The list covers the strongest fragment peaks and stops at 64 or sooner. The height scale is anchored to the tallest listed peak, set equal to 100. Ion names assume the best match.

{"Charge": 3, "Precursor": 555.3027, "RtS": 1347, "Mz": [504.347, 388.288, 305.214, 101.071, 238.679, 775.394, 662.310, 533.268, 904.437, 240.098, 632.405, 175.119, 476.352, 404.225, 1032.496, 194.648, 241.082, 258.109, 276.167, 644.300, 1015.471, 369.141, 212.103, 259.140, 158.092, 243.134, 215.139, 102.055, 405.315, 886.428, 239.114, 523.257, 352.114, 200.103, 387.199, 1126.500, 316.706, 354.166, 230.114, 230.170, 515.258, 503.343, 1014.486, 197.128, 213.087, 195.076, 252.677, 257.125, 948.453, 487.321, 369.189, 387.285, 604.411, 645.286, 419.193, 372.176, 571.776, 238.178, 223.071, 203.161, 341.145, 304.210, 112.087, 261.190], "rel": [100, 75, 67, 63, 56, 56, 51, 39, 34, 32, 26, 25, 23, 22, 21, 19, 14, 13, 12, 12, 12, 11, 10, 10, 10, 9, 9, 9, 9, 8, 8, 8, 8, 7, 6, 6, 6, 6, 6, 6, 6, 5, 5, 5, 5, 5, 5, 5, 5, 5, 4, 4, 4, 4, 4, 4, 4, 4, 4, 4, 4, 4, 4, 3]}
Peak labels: {"b2": 504.347, "whole tag": 305.214, "imm(Q)": 101.071, "y6": 775.394, "y5": 662.310, "y4": 533.268, "y7": 904.437, "internal-QE-H2O": 240.098, "b3": 632.405, "y1": 175.119, "a2": 476.352, "y3": 404.225, "y8": 1032.496, "internal-QE": 258.109, "y2": 276.167, "y5-H2O": 644.300, "y8-NH3": 1015.471, "internal-QT-H2O": 212.103, "y2-NH3": 259.140, "y1-NH3": 158.092, "internal-EL": 243.134, "internal-EL-CO": 215.139, "imm(E)": 102.055, "a1": 405.315, "y7-H2O": 886.428, "internal-AQ": 200.103, "y3-NH3": 387.199, "b3++": 316.706, "internal-ELE-H2O": 354.166, "internal-QT": 230.114, "y4-H2O": 515.258, "y8-H2O": 1014.486, "b2++": 252.677, "internal-QQ": 257.125, "b2-NH3": 487.321, "a3": 604.411, "y5-NH3": 645.286, "internal-ELE": 372.176, "y9-H2O++": 571.776, "imm(R-NH3)": 112.087}
Candidates:
1. K(tmtpro)AQQELEEQTR 0.75
2. (tmtpro)-KAQQELEEQTR 0.20
Localization is not certain.
Protein: Moesin (MSN, P26038)
Location: 360-370
Protein's organism: Homo sapiens
Observed mass: 1662.886 Da

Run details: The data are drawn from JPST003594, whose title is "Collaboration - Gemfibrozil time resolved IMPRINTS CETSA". The material is from Homo sapiens. Peptides were generated by digestion with trypsin. The measurements used Q Exactive as the mass spectrometer and HCD for fragmentation.